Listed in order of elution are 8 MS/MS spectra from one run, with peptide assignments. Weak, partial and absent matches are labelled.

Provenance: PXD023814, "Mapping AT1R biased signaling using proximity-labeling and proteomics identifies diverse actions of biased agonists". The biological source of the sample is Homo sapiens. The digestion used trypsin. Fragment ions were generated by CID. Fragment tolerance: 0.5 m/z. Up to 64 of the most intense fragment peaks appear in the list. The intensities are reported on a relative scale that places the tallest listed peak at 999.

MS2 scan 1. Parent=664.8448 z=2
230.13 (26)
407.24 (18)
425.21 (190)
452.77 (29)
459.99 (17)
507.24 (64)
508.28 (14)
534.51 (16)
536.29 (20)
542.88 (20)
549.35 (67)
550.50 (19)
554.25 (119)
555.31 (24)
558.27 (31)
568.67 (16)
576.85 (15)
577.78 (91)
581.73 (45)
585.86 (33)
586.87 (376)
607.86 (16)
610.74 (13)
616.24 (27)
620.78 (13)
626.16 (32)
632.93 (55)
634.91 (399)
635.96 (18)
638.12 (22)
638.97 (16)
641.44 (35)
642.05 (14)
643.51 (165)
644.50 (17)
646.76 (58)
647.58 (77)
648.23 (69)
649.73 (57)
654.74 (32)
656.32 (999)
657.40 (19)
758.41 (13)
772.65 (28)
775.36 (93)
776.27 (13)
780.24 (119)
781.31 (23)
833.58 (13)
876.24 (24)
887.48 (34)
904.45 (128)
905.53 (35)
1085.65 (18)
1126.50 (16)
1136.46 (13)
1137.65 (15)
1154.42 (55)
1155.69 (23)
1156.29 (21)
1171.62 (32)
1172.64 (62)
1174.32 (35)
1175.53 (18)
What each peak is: y3+ +YSR (425.21); y4+ +E (554.25); y6+ +PE (780.24); b2+ +(tmt)-YR (549.35); b4+ +PE (775.36); b5+ +E (904.45); b5++ (452.77); b7+ +YS (1154.42); b7++ (577.78); y4-H2O+ (536.29); b5-NH3+ (887.48); parent-H2O++ (656.32); b2+ 13C (550.50); y4+ 13C (555.31); b4+ 13C (776.27); y6+ 13C (781.31); b5+ 13C (905.53)
First choice: (tmt)-YRPEEYSR
Probability: 99%
Runners-up: none
Bond coverage: 4 of 7 | Termini: one end was not made by the enzyme

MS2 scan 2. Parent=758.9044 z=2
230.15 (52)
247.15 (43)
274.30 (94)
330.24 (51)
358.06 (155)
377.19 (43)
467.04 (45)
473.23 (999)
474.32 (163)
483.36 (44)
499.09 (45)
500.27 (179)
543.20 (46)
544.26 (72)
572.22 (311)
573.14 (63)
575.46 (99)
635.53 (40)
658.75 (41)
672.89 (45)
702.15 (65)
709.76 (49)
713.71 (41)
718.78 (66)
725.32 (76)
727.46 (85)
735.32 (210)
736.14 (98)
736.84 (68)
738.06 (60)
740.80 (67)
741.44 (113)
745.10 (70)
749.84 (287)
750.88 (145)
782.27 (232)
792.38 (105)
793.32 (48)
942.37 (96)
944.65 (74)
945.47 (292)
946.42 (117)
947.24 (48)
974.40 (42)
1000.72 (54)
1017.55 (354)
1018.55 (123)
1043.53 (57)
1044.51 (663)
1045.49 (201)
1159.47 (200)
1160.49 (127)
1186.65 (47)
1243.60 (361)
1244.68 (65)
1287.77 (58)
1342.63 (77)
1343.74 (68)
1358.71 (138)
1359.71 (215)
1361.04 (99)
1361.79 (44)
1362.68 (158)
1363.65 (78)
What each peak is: y2+ +VR (274.30); y4+ +PQ(deam) (500.27); y6+ +PQ (725.32); y7+ +G (782.27); y8+ +Y (945.47); y9+ +V (1044.51); y10+ +D (1159.47); b1+ +(tmt)-Q (358.06); b2+ +D (473.23); b3+ +V (572.22); b4+ +Y (735.32); b5+ +G (792.38); b7+ +PQ (1017.55); b9+ +PQ(deam) (1243.60); b10+ +V (1342.63); a1+ (330.24); a3+ (544.26); parent-H2O++ (749.84); b2+ 13C (474.32); b3+ 13C (573.14); b4+ 13C (736.14); b5+ 13C (793.32); y8+ 13C (946.42); b7+ 13C (1018.55); y9+ 13C (1045.49); y10+ 13C (1160.49); b9+ 13C (1244.68); b10+ 13C (1343.74)
First choice: (tmt)-QDVYGPQPQ(deam)VR
Probability: 95%
Runners-up: none
Bond coverage: 8 of 10 | From protein: Catenin delta-1 (CTNND1, O60716)

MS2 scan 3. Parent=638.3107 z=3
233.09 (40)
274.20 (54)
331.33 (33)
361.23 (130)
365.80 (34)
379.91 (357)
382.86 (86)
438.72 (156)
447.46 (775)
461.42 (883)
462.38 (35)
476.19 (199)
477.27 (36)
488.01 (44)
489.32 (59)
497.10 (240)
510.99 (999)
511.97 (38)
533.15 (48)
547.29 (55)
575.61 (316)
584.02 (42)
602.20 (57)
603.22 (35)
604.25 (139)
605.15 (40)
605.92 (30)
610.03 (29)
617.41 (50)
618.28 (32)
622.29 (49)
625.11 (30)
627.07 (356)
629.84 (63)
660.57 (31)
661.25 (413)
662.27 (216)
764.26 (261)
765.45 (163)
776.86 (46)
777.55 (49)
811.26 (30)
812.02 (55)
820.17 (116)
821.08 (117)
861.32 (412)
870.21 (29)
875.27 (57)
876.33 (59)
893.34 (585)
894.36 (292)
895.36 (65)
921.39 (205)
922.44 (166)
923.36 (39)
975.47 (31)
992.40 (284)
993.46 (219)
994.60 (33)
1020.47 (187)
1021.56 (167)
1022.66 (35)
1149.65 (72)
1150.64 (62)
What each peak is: y2+ +VR (274.20); y3+ +S (361.23); y4+ +D (476.19); y5+ +Q (604.25); y6+ +C(cam) (764.26); y6++ (382.86); y7+ +E (893.34); y7++ (447.46); y8+ +V (992.40); y8++ (497.10); y10++ +PY (627.07); b3+ +(tmt)-PGY (547.29); b4+ +N (661.25); b6+ +PY (921.39); b6++ (461.42); b7+ +V (1020.47); b7++ (510.99); b8+ +E (1149.65); b8++ (575.61); b11++ +C(cam)QD (776.86); b12++ +S (820.17); y7-H2O+ (875.27); y7-NH3+ (876.33); b12-H2O++ (811.26); y4+ 13C (477.27); y5+ 13C (605.15); b4+ 13C (662.27); y7+ 13C (894.36); y8+ 13C (993.46); b8+ 13C (1150.64)
First choice: (tmt)-PGYNPYVEC(cam)QDSVR
Probability: 99%
Runners-up: none
Bond coverage: 9 of 13 | From protein: Lipolysis-stimulated lipoprotein receptor (LSR, Q86X29) | Termini: one end was not made by the enzyme

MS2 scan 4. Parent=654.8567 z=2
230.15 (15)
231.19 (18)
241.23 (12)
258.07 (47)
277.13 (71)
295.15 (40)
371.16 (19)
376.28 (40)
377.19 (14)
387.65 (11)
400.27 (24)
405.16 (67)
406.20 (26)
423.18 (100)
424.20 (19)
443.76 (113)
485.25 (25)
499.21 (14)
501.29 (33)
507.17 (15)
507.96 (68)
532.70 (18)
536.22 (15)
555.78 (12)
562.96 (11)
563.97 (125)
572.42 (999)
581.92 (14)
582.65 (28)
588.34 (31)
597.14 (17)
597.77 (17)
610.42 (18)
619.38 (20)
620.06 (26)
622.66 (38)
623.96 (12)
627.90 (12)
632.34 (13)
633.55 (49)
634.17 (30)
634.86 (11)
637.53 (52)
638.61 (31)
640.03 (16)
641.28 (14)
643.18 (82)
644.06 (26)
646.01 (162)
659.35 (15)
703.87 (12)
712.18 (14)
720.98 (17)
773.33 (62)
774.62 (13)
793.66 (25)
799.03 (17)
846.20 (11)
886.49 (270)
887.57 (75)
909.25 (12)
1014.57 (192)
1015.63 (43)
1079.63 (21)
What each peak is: y2+ +EF (295.15); y3+ +Q (423.18); b2+ +(tmt)-AV (400.27); b3+ +T (501.29); b4+ +S (588.34); b6+ +AN (773.33); b7+ +I (886.49); b8+ +Q (1014.57); y2-H2O+ (277.13); y3-H2O+ (405.16); parent-H2O++ (646.01); y3+ 13C (424.20); b7+ 13C (887.57); b8+ 13C (1015.63)
First choice: (tmt)-AVTSANIQEF
Probability: 99%
Runners-up: none
Bond coverage: 6 of 9 | From protein: Receptor tyrosine-protein kinase erbB-2 (ERBB2, P04626) | Termini: one end was not made by the enzyme

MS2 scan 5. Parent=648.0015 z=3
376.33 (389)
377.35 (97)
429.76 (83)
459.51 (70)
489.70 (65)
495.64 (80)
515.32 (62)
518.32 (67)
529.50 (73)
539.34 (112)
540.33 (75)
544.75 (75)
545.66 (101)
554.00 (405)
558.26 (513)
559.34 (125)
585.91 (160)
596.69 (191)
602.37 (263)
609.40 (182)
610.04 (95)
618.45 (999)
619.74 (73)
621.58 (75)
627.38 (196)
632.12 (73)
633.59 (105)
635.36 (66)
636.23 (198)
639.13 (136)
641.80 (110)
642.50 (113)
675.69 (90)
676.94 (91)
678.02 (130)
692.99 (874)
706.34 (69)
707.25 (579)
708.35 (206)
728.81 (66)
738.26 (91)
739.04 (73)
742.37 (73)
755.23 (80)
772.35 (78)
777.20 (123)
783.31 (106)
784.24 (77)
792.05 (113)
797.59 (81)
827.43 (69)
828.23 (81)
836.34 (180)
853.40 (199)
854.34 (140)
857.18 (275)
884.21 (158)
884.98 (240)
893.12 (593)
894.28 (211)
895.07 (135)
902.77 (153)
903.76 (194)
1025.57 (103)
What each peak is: y5+ (558.26); y9++ (489.70); y10++ +Q (554.00); y11++ +E (618.45); y12++ +D (675.69); y15++ +FGT (828.23); b5+ (707.25); b6+ +E (836.34); b8++ +QA (518.32); b11++ +IVD(na) (692.99); b12++ +V (742.37); b13++ +V (792.05); b14++ +A (827.43); y10-H2O++ (544.75); y5+ 13C (559.34); b5+ 13C (708.35)
First choice: (tmt)-GFGTDEQAIVDVVANR with a sodium ion in place of a proton (+21.982 Da) (unlocalised)
Probability: 90%
Runners-up: none
From protein: Annexin A7 (ANXA7, P20073)

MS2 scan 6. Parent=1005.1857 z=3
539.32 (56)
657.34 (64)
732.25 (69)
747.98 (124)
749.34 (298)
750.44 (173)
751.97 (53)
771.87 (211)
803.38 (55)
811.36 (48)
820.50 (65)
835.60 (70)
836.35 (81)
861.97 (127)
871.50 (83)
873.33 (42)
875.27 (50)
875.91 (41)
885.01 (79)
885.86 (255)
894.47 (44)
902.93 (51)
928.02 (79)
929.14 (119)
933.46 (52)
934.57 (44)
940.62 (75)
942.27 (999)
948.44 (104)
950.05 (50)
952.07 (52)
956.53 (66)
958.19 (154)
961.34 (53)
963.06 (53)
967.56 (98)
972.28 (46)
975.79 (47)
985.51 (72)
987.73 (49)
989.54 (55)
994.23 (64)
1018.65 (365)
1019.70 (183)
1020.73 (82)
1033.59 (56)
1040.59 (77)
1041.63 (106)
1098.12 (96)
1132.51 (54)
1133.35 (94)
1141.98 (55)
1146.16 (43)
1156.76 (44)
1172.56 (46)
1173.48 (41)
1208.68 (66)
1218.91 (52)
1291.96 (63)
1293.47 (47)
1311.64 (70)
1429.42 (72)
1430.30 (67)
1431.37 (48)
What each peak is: y2+ +YK(tmt) (539.32); y4+ +PL (749.34); y5+ +A (820.50); y7+ +PT (1018.65); y11++ (747.98); y13++ +ID (861.97); y16++ +NND (1033.59); b4+ (732.25); b6+ +SE (948.44); b13++ (885.86); b14++ +I (942.27); y15-H2O++ (967.56); b18++ or y18-NH3++ (1133.35); y4+ 13C (750.44); y7+ 13C (1019.70)
First choice: (tmt)-MENQSENNDIDEVIIPTAPLYK(tmt) + a sodium ion in place of a proton (+21.982 Da) (site open)
Probability: 40%
Runners-up: none

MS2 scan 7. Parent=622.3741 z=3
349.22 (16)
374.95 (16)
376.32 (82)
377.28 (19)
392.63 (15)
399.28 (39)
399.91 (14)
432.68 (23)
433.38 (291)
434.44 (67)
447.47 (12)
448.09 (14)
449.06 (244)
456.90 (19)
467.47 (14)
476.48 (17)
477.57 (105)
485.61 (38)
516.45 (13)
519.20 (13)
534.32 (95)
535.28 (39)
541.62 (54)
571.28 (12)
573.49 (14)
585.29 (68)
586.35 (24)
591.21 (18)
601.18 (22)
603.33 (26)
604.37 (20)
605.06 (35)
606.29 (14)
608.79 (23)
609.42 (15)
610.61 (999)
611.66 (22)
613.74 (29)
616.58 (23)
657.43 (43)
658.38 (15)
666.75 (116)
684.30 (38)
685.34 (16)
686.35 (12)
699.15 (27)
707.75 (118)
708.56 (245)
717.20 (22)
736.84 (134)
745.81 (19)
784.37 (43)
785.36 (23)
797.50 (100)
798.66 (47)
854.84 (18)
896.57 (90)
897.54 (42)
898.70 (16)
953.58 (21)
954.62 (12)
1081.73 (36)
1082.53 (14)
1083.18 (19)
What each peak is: y1+ +K(tmt) (376.32); y2+ +G (433.38); y3+ +T (534.32); y5+ +YS (784.37); b4+ (684.30); b5+ +L (797.50); b6+ +V (896.57); b6++ (449.06); b7+ +G (953.58); b7++ (477.57); b8+ +Q (1081.73); b10++ +YS (666.75); y4-H2O+ (603.33); b10-H2O++ (657.43); b11-H2O++ (707.75); b12-H2O++ or b12-NH3++ (736.84); parent-H2O+++ (616.58); y1+ 13C (377.28); y2+ 13C (434.44); y3+ 13C (535.28); b4+ 13C (685.34); y5+ 13C (785.36); b5+ 13C (798.66); b6+ 13C (897.54); b7+ 13C (954.62); b8+ 13C (1082.53)
First choice: (tmt)-PMILLVGQYSTGK(tmt)
Probability: 99%
Runners-up: none
Bond coverage: 8 of 12 | From protein: EH domain-containing protein 4 (EHD4, Q9H223)

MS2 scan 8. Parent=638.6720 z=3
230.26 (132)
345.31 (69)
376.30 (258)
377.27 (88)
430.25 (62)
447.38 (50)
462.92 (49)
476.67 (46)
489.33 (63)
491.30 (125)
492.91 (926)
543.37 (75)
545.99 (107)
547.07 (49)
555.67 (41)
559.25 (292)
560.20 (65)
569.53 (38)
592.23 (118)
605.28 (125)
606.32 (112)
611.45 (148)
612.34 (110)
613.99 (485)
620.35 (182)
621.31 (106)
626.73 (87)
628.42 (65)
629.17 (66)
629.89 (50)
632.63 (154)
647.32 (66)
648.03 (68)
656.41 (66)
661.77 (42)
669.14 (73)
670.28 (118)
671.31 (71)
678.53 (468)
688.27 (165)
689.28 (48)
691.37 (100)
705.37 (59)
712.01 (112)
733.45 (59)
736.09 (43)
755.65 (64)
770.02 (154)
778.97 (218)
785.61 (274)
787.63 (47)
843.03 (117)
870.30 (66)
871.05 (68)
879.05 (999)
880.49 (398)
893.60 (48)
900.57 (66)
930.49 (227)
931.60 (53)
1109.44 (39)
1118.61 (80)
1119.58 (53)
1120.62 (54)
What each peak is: -
First choice: no peptide assigned